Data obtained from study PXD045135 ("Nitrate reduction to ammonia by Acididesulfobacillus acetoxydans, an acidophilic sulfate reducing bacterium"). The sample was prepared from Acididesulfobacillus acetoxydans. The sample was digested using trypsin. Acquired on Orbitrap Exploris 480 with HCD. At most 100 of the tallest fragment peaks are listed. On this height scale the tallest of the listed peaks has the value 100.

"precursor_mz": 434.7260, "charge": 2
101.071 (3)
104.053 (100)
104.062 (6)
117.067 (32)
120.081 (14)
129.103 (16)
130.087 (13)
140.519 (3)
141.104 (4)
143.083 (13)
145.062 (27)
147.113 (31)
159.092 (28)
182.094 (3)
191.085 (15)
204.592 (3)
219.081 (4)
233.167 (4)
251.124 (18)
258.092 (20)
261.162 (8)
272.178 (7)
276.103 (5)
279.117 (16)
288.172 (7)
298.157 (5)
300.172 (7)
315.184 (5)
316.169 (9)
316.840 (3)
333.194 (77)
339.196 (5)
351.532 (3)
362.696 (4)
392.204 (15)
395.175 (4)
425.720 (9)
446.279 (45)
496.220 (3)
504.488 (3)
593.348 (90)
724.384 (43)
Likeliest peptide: GSMFLWK
Confidence in the match: very strong, 99%
Close rivals: n/a
Calculated mass: 867.4313 Da; Precursor mass error: +7.1 ppm; Share of listed intensity explained: 90%; Bond coverage: 5 of 6; Organism: Acididesulfobacillus acetoxydans
Interpreted peaks: 104.05 = imm(M), 117.07 = a2+, 120.08 = imm(F), 129.10 = y1-H2O+, 130.09 = y1-NH3+, 145.06 = b2+, 147.11 = y1+, 159.09 = imm(W), 191.09 = int SM-CO, 219.08 = int SM, 233.17 = int FL-CO, 251.12 = int MF-CO, 258.09 = b3-H2O+, 261.16 = int FL, 272.18 = int LW-CO, 276.10 = b3+, 279.12 = int MF, 300.17 = int LW, 315.18 = y2-H2O+, 316.17 = y2-NH3+, 333.19 = y2+, 362.70 = y5++, 392.20 = int MFL, 425.72 = precursor-H2O++, 446.28 = y3+, 593.35 = y4+, 724.38 = y5+